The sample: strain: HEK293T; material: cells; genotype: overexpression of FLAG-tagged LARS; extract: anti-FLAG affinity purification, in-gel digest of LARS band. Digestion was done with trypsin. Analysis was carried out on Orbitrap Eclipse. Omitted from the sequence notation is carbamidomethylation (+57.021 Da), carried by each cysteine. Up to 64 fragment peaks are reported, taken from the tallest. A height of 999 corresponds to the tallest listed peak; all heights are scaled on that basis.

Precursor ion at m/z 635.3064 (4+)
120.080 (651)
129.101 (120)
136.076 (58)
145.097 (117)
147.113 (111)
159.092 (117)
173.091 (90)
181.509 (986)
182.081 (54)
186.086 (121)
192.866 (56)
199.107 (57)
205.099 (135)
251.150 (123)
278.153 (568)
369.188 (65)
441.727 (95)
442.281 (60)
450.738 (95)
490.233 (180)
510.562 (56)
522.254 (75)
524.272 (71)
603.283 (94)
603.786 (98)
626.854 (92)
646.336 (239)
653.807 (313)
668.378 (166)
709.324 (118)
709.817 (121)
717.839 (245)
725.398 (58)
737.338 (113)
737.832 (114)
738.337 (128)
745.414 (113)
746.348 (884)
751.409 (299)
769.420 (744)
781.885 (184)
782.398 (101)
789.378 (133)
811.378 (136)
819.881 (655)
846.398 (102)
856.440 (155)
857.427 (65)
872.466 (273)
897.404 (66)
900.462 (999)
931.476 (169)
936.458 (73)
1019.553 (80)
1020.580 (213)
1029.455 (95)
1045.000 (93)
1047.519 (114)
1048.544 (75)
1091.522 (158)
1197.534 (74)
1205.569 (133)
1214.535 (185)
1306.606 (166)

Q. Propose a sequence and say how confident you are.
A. ATLRPETMFGQTNCWVRPDMK - 99%

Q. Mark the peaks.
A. 120.080 imm(F); 129.101 y1-H2O; 145.097 a2; 147.113 y1; 159.092 imm(W); 173.091 b2; 186.086 int. GQ; 205.099 int. FG; 278.153 y2; 369.188 int. RPD; 441.727 b8-H2O^2; 442.281 b4; 450.738 b8^2; 490.233 y4; 524.272 b9^2; 603.283 y9^2; 603.786 y9^2 isotope; 646.336 y5; 653.807 y10^2; 668.378 b6; 709.324 y11-NH3^2; 717.839 y11^2; 737.338 y12-H2O^2; 737.832 y12-NH3^2; 738.337 y12-NH3^2 isotope; 745.414 y6; 746.348 y12^2; 751.409 b7-H2O; 769.420 b7; 789.378 y19^3; 811.378 y13-NH3^2; 819.881 y13^2; 872.466 a8; 897.404 b15^2; 900.462 b8; 931.476 y7; 1047.519 b9; 1091.522 y8; 1205.569 y9; 1306.606 y10